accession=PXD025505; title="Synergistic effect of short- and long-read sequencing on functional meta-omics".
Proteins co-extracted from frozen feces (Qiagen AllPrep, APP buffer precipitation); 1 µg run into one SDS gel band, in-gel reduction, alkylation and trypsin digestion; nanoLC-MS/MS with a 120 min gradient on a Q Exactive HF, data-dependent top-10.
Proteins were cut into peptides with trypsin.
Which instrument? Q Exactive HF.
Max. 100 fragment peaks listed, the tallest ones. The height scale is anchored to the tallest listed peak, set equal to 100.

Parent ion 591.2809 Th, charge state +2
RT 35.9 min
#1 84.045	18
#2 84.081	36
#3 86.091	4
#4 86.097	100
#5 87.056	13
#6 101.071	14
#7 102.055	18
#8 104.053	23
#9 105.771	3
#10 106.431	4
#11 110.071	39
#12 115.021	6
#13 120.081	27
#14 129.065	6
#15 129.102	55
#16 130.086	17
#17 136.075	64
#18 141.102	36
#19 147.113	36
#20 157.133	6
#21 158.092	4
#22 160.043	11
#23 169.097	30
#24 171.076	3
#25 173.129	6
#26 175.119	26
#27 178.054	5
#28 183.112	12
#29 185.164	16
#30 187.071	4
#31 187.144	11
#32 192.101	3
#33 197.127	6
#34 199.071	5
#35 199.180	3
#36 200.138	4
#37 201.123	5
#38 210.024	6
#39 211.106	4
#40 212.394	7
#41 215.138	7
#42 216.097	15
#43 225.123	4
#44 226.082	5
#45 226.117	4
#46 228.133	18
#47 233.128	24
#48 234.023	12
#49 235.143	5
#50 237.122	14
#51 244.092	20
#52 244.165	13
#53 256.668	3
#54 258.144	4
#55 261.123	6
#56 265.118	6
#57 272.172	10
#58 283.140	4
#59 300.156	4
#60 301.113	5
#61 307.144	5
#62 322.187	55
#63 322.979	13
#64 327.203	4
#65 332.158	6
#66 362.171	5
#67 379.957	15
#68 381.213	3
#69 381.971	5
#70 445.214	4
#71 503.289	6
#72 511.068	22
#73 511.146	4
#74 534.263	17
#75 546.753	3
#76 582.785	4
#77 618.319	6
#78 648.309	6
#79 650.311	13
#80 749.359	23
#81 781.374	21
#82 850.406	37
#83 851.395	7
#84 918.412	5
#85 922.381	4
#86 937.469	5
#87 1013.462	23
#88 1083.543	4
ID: APYTTNPDFR [high, 99%]
Mass error: -3.4 ppm
Backbone bonds with an ion: 5 of 9
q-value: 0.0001
Residues the ladder does not order: A1-P2, T5-D8
Labelled peaks: 175.119 y1; 322.187 y2; 749.359 y6; 850.406 y7; 1013.462 y8; 169.097 b2; 332.158 b3; 158.092 y1-NH3; 546.753 y9-H2O++; 141.102 a2; 362.171 PYT internal; 87.056 imm. N; 120.081 imm. F; 136.075 imm. Y